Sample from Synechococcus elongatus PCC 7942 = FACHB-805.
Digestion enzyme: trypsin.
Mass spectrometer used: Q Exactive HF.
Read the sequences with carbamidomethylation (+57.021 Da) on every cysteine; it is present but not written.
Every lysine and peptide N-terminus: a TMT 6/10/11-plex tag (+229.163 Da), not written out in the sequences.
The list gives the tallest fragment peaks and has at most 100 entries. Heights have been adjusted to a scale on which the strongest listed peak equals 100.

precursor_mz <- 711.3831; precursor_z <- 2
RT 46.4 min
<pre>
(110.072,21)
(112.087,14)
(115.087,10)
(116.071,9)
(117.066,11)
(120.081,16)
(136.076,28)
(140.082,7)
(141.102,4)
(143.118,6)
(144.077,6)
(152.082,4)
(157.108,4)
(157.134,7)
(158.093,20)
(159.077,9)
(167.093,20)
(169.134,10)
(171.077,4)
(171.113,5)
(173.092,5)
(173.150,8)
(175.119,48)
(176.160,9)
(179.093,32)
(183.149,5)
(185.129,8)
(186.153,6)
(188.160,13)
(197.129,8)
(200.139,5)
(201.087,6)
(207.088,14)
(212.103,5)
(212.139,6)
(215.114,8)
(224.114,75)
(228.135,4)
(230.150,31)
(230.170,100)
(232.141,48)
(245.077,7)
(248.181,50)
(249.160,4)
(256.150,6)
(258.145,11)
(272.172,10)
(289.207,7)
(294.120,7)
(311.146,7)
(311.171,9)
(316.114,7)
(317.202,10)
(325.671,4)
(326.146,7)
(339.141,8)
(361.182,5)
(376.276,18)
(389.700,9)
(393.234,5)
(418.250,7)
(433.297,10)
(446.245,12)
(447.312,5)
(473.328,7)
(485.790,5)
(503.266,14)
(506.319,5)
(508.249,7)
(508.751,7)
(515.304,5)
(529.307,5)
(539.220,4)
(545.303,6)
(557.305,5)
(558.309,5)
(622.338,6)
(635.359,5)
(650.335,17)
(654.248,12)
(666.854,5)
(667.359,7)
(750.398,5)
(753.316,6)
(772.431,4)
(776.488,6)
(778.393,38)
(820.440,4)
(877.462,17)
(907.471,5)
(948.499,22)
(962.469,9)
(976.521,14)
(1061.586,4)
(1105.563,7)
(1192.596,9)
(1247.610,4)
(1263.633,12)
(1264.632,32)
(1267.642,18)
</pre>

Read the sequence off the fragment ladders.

The precursor sits at m/z 711.3831 with charge 2+, so the neutral mass is 1420.752 Da.

Stepping through the y ions from the C-terminus, beginning from water plus a proton (19.018):
y1 175.119: +156.101 = R
y2 232.141: +57.022 = G
y3 361.182: +129.041 = E
y5 545.303: +184.121 = tentatively A + L/I, order unknown
y7 772.431: +227.128 = tentatively A + R, or L/I + N, or Q + V, order unknown
y9 976.521: +204.090 = tentatively F + G, order unknown
y10 1105.563: +129.042 = E
Last y ion to MH+: 316.20 = S with the terminal +229.16

From the N-terminus, the b series, with one proton (1.007) as its origin:
b1 317.202: +316.195 = S with the terminal +229.16
b2 446.245: +129.043 = E
b3 503.266: +57.021 = G
b4 650.335: +147.069 = F
b5 778.393: +128.058 = Q
b6 877.462: +99.069 = V
b7 948.499: +71.037 = A
b8 1061.586: +113.087 = L/I
Last b -> MH+ - H2O (whole peptide): 342.16 = tentatively R + W, order unknown

Record: peptide SEGFQVAIEGR, matched; mass 1420.751 Da, calculated. The ladders do not distinguish L from I.

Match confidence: 99%
Marked peaks: 175.119 (y1), 232.141 (y2), 361.182 (y3), 545.303 (y5), 772.431 (y7), 976.521 (y9), 1105.563 (y10), 317.202 (b1), 446.245 (b2), 503.266 (b3), 650.335 (b4), 778.393 (b5), 877.462 (b6), 948.499 (b7), 1061.586 (b8), 157.108 (y1-18), 158.093 (y1-17), 215.114 (y2-17), 289.207 (a1), 418.250 (a2), 622.338 (a4), 750.398 (a5), 112.087 (R-17 immonium), 120.081 (F immonium), 230.170 (tag ion)